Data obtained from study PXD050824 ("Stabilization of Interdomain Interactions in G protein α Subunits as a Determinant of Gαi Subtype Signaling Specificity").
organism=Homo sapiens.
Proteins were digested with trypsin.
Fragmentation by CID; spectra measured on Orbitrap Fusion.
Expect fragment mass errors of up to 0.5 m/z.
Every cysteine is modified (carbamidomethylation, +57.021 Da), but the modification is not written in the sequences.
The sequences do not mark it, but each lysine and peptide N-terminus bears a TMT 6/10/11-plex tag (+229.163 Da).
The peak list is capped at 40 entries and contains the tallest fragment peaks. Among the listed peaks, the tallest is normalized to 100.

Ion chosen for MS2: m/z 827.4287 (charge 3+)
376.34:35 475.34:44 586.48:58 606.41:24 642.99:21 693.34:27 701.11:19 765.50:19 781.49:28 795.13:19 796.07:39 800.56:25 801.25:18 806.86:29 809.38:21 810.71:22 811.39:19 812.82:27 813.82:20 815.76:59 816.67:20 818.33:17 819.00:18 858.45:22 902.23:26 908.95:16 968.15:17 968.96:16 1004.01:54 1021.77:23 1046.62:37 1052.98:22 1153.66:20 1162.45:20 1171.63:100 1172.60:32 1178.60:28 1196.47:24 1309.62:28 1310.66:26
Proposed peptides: {"IGEFSSTGSTLPDTDHMVK": 0.99}
Chemical formula: C102[13C]8H176N24[15N]2O36S; Theoretical neutral mass: 2479.2670 Da; Bonds covered: 9 of 18; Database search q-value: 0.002; Protein: Zinc finger and BTB domain-containing protein 38 (ZBTB38, Q8NAP3); Position in protein: 434-452; Protein's organism: Homo sapiens; Neutral mass: 2479.264 Da; Residues the ladder does not order: I1-S6, G8-S9, P12-T14, D15-H16
Peak labels:
y_1 376.34
y_2 475.34
y_8 2+ 586.48
y_3 606.41
y_9 2+ 642.99
y_10 2+ 693.34
y_12 2+ 765.50
y_13-H2O 2+ 806.86
y_13 2+ 815.76
y_5 858.45
b_18 2+ 1052.98
y_8-H2O 1153.66
y_8 1171.63
y_8 M+1 1172.60
b_10-H2O 1178.60
b_10 1196.47
b_11 1309.62
b_11 M+1 1310.66